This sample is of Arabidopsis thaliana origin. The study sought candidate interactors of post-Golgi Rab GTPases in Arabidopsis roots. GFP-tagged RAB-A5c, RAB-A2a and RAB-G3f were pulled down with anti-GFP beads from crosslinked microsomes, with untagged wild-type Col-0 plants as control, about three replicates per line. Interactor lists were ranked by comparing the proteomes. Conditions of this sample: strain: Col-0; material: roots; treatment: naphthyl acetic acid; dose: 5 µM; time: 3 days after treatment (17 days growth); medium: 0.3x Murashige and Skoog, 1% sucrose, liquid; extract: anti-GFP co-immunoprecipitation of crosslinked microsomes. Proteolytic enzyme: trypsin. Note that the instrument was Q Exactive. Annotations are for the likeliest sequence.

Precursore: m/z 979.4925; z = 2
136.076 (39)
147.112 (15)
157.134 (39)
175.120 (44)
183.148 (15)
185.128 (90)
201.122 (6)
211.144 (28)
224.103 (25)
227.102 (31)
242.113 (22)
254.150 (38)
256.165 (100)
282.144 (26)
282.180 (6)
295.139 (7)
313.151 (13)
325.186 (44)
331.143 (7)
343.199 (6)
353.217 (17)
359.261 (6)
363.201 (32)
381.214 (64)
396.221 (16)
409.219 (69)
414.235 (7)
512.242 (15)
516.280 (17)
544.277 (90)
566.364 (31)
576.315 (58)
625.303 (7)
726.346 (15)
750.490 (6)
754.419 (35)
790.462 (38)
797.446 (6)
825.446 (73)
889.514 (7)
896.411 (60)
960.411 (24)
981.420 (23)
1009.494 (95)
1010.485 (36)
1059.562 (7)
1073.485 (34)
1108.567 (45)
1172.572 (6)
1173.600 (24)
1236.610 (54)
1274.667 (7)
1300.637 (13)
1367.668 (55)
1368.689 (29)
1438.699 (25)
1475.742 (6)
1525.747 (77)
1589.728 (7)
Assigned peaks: 136.076 [immonium Y], 157.134 [a(2)], 175.120 [y(1)], 185.128 [b(2)], 256.165 [b(3)], 331.143 [internal AMQ], 343.199 [internal AAIS], 409.219 [y(3)], 625.303 [y(5)], 726.346 [y(6)], 896.411 [y(8)-CH4SO], 960.411 [y(8)], 1009.494 [y(9)-CH4SO], 1073.485 [y(9)], 1108.567 [y(10)-CH4SO], 1172.572 [y(10)], 1300.637 [y(11)], 1367.668 [y(12)-CH4SO], 1438.699 [y(13)-CH4SO], 1589.728 [y(14)]
Possible peptides:
1. LAAISAMQVLSM[+15.9949]TTDAYR (confidence 99%)
Share of listed intensity explained: 43%
Backbone bonds with an ion: 11 of 17
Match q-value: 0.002
Precursor neutral mass: 1956.970 Da
Order taken from the database: L1-A2, S5-M7, S11-M12, T14-D15, A16-Y17